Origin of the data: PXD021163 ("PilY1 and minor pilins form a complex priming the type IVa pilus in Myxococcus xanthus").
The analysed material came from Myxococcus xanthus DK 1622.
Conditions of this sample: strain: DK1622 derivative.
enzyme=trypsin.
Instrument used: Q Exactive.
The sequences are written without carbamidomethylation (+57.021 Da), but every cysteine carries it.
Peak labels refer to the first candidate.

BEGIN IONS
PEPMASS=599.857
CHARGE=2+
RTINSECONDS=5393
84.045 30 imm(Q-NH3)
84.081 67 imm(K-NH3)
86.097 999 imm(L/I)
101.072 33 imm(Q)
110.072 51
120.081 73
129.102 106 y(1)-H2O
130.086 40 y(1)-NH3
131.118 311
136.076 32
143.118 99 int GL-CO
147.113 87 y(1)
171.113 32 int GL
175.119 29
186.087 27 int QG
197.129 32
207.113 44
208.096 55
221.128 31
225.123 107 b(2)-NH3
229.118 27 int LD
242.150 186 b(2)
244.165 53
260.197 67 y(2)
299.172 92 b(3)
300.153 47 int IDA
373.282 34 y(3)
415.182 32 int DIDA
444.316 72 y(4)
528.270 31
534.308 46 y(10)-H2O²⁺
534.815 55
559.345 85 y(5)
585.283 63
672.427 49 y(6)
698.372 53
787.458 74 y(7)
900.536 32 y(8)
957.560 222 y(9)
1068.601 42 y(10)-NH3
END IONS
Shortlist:
- LQGLDIDALLK - 99%
Mods: none | Elemental formula: C54H95N13O17 | Bonds covered: 9 of 10 | From protein: Glucose-6-phosphate isomerase (pgi, Q1CX51) | Protein positions: 252-262 | Precursor neutral mass: 1197.699 Da | Residues the ladder does not order: L1-Q2